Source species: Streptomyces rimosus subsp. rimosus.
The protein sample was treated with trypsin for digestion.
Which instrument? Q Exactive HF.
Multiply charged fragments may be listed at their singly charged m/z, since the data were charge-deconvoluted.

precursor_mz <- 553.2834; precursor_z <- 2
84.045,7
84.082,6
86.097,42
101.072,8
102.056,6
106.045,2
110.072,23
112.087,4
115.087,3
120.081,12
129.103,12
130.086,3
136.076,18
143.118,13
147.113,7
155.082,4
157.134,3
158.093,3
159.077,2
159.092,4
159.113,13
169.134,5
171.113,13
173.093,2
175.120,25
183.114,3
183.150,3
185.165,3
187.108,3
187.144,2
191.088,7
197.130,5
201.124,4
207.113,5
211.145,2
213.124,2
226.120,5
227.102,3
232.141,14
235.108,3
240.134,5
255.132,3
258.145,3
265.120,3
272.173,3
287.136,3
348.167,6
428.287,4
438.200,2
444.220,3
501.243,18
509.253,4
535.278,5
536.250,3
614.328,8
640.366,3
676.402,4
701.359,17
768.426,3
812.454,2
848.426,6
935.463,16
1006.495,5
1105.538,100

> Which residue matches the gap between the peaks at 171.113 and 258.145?
gap=87.032; residue=serine (S); residue mass=87.032

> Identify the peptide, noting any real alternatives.
VASFSLGPDGR (near certain)

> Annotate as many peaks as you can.
175.120: y1
232.141: y2
444.220: y4
501.243: y5
614.328: y6
701.359: y7
848.426: y8
935.463: y9
1006.495: y10
171.113: b2
258.145: b3
158.093: y1-NH3
240.134: b3-H2O
143.118: a2
86.097: immonium L/I
112.087: immonium R-NH3
120.081: immonium F

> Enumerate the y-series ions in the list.
y1, y2, y4, y5, y6, y7, y8, y9 and y10.